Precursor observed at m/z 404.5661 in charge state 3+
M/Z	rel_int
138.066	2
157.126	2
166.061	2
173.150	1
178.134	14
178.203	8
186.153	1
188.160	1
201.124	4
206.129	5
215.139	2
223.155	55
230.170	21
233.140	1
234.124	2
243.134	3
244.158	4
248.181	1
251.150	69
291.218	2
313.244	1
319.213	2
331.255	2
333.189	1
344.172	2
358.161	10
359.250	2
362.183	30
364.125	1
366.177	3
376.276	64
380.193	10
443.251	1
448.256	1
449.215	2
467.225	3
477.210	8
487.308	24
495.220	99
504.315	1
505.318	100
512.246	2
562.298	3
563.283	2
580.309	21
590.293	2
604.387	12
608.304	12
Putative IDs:
* HLEDIVEK(+229.16) (prob. 0.99)
Modified residues: a TMT 6/10/11-plex tag on K8 | Monoisotopic mass: 1210.6760 Da | Matched intensity: 89% | Cleavages seen: 6 of 7 | Protein's organism: Mus musculus | Residues whose order the peaks leave open: H1-L2
Fragment assignments: 215.139 = int(LE-CO), 223.155 = a(2), 230.170 = intact tag, 233.140 = b(2)-H2O, 243.134 = int(LE), 244.158 = y(2)-H2O^2, 251.150 = b(2), 358.161 = int(LED), 359.250 = y(1)-NH3, 362.183 = b(3)-H2O, 376.276 = y(1), 380.193 = b(3), 467.225 = a(4), 477.210 = b(4)-H2O, 487.308 = y(2)-H2O, 495.220 = b(4), 505.318 = y(2), 580.309 = a(5), 590.293 = b(5)-H2O, 604.387 = y(3), 608.304 = b(5)

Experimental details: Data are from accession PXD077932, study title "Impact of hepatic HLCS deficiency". The sample comes from Mus musculus. Conditions of this sample: run type: fraction series; material: liver; genotype: Hlcs floxed; time: 24 h fasted; tmt mix: eGFP-injected control and iCre-injected Hlcs liver knockout; fraction: 8. The digestion used trypsin. MS2 spectra: HCD, acquired on Orbitrap Fusion Lumos.